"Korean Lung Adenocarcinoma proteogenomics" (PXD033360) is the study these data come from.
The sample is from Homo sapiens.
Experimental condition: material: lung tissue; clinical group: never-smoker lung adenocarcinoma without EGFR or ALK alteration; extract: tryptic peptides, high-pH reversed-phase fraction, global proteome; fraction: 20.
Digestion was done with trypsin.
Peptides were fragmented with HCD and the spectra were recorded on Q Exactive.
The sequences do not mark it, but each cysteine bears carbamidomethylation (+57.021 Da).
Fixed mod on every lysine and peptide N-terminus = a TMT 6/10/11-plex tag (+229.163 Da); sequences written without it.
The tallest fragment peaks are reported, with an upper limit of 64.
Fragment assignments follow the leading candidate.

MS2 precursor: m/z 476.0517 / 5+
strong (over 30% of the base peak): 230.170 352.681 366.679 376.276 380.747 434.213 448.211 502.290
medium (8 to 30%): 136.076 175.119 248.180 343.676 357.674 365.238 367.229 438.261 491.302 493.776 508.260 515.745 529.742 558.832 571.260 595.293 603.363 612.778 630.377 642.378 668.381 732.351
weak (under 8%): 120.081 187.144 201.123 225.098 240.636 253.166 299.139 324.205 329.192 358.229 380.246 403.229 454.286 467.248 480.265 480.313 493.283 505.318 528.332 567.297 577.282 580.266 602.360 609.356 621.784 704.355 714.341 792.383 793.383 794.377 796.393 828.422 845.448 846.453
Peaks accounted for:
* 376.276 = y1 +K
* 491.302 = y2 +D
* 324.205 = y3²⁺ +R
* 380.747 = y4²⁺ +L
* 438.261 = y5²⁺ +D
* 502.290 = y6²⁺ +Q
* 558.832 = y7²⁺ +I
* 609.356 = y8²⁺ +T
* 508.260 = b2 +DY
* 595.293 = b3 +S
* 732.351 = b4 +H
* 366.679 = b4²⁺
* 448.211 = b5²⁺ +Y
* 529.742 = b6²⁺ +Y
* 580.266 = b7²⁺ +T
* 630.377 = y3-NH3
* 493.283 = y6-H2O²⁺
* 493.776 = y6-NH3²⁺
* 577.282 = b3-H2O
* 714.341 = b4-H2O
* 357.674 = b4-H2O²⁺
* 571.260 = b7-H2O²⁺
* 621.784 = b8-H2O²⁺
* 480.265 = a2
* 567.297 = a3
* 704.355 = a4
* 225.098 = internal SH
* 136.076 = Imm-Y
* 230.170 = intact tag
Proposed peptide: DYSHYYTTIQDLRDK (confidence 0.99)
Modifications: only the fixed ones
Molecular formula: C101[13C]8H164N24[15N]2O33
Calculated monoisotopic mass: 2375.2163 Da
Precursor mass error: +2.4 ppm
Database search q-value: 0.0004
Protein match: Keratin, type I cytoskeletal 19 (KRT19, P08727)
Neutral mass: 2375.222 Da